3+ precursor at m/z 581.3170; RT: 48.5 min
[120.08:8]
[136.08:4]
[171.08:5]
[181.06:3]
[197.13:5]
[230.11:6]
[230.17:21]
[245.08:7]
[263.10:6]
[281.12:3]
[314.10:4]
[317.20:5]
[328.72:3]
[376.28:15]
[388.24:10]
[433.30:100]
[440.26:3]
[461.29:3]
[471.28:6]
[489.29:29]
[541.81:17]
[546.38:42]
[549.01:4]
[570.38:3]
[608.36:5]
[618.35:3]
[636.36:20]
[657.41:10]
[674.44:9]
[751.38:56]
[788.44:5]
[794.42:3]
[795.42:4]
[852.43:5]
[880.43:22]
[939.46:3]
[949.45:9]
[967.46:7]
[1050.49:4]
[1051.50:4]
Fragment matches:
| m/z | ion |
|---|---|
| 376.28 | y1 +K[+229.1629] |
| 433.30 | y2 +G |
| 546.38 | y3 +I |
| 674.44 | y4 +Q |
| 317.20 | b1 +[+229.1629]-S |
| 388.24 | b2 +A |
| 489.29 | b3 +T |
| 636.36 | b4 +F |
| 751.38 | b5 +D |
| 880.43 | b6 +E |
| 967.46 | b7 +S |
| 657.41 | y4-17 |
| 471.28 | b3-18 |
| 618.35 | b4-18 |
| 949.45 | b7-18 |
| 1050.49 | b8-18 |
| 461.29 | a3 |
| 608.36 | a4 |
| 852.43 | a6 |
| 939.46 | a7 |
| 230.11 | internal TQ |
| 245.08 | internal DE |
| 263.10 | internal FD |
| 120.08 | imm F |
| 230.17 | whole tag |
| 1051.50 | b8-18 isotope |
Sequence: [+229.1629]-SATFDESTQIGK[+229.1629]
Assignment confidence: 99%
Mods: a TMT 6/10/11-plex tag on the N-terminus and a TMT 6/10/11-plex tag on K12
Monoisotopic mass: 1740.9300 Da
Mass error: -0.5 ppm
Intensity explained: 86%
Backbone bonds with an ion: 11 of 11
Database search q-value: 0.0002
Protein match: DENN domain-containing protein Crag (Crag, Q9W3D3)
Order taken from the database: none

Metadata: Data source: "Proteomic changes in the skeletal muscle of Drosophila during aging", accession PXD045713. Sample origin: Drosophila melanogaster. Experimental condition: run type: fraction series; strain: w1118; material: thorax (skeletal muscle), male; mixed conditions: age 1 week and 8 weeks; fraction: 12. The digest was prepared with trypsin. The instrument was Orbitrap Fusion, and the fragmentation method was HCD.